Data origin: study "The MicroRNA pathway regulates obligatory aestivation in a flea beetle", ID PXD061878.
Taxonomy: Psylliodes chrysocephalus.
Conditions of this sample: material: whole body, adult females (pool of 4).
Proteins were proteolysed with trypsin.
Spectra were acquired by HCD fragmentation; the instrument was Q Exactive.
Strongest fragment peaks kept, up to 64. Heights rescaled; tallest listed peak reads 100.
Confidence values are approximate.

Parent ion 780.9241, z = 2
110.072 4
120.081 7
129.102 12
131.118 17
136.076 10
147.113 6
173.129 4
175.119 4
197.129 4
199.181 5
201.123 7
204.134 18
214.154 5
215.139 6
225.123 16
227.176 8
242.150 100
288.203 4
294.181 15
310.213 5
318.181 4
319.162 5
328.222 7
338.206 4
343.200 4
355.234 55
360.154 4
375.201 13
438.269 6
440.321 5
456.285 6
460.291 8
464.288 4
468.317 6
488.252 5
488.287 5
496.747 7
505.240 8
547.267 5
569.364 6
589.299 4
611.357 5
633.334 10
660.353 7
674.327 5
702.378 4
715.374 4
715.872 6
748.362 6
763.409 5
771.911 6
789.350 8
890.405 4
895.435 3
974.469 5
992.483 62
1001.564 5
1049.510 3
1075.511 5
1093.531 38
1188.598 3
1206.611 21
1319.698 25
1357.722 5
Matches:
* LQLLTPFDKWDGK [99%]
Mods: none
Calculated mass: 1559.8348 Da
Backbone bonds with an ion: 11 of 12
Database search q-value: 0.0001
Protein: Aconitate hydratase, mitochondrial (PSYICH_LOCUS15597, A0A9P0GMS2)
Position in protein: 571-583
Taxon: Psylliodes chrysocephalus
Measured neutral mass: 1559.834 Da
Peak identities: 120.081: imm F; 129.102: y1-H2O; 147.113: y1; 197.129: int(LT-H2O); 199.181: int(LL-CO); 204.134: y2; 214.154: a2; 215.139: int(LT); 225.123: b2-NH3; 227.176: int(LL); 242.150: b2; 310.213: int(LLT-H2O); 319.162: y3; 328.222: int(LLT); 338.206: b3-NH3; 355.234: b3; 360.154: int(PFD); 440.321: a4; 468.317: b4; 488.252: int(PFDK); 496.747: y8++; 505.240: y4; 547.267: y9++; 569.364: b5; 633.334: y5; 660.353: y11++; 674.327: int(PFDKW); 715.374: y12-H2O++; 715.872: y12-NH3++; 748.362: y6; 895.435: y7; 974.469: y8-H2O; 992.483: y8; 1075.511: y9-H2O; 1093.531: y9; 1188.598: y10-H2O; 1206.611: y10; 1319.698: y11; 1357.722: b11